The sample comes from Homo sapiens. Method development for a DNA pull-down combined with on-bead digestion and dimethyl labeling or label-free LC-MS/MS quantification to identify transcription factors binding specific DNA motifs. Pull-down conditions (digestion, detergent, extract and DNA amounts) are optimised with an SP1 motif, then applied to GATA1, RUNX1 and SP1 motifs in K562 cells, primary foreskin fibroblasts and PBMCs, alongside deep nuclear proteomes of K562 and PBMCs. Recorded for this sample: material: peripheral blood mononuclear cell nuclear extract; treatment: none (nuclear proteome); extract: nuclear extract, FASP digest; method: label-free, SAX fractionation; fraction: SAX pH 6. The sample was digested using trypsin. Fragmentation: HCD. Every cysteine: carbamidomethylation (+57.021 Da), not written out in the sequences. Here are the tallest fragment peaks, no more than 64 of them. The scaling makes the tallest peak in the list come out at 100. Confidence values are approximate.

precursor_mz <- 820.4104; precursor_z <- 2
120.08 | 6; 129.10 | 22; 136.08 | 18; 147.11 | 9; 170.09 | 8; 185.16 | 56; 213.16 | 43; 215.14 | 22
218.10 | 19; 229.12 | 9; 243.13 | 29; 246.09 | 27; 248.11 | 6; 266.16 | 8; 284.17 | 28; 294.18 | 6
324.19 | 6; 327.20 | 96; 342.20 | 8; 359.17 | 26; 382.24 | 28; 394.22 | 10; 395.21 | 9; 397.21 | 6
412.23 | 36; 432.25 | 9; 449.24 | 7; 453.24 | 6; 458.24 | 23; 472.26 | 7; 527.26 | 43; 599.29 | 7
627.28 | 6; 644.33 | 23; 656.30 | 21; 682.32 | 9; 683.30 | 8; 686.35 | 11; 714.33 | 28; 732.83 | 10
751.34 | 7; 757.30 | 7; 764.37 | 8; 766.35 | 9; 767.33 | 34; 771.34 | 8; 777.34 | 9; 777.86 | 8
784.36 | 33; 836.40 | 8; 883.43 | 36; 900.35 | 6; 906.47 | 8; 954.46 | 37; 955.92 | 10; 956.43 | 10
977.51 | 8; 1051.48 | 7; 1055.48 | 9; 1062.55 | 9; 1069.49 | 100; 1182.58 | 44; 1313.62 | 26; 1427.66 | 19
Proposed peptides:
* LVNMLDAVQEN[+0.9840]QHK (99%)
Formula: C69H114N20O24S
Theoretical neutral mass: 1638.8036 Da
Intensity explained: 71%
Species: Homo sapiens
Measured neutral mass: 1638.806 Da
Residues the ladder does not order: L1-V2
Fragment assignments: 147.11 y1, 284.17 y2, 412.23 y3, 527.26 y4, 656.30 y5, 784.36 y6, 883.43 y7, 954.46 y8, 1069.49 y9, 1182.58 y10, 1313.62 y11, 1427.66 y12, 714.33 y12²⁺, 213.16 b2, 327.20 b3, 458.24 b4, 686.35 b6, 129.10 y1-H2O, 266.16 y2-H2O, 394.22 y3-H2O, 395.21 y3-NH3, 766.35 y6-H2O, 767.33 y6-NH3, 1051.48 y9-H2O, 185.16 a2, 218.10 internal NM-CO, 229.12 internal LD, 246.09 internal NM, 359.17 internal NML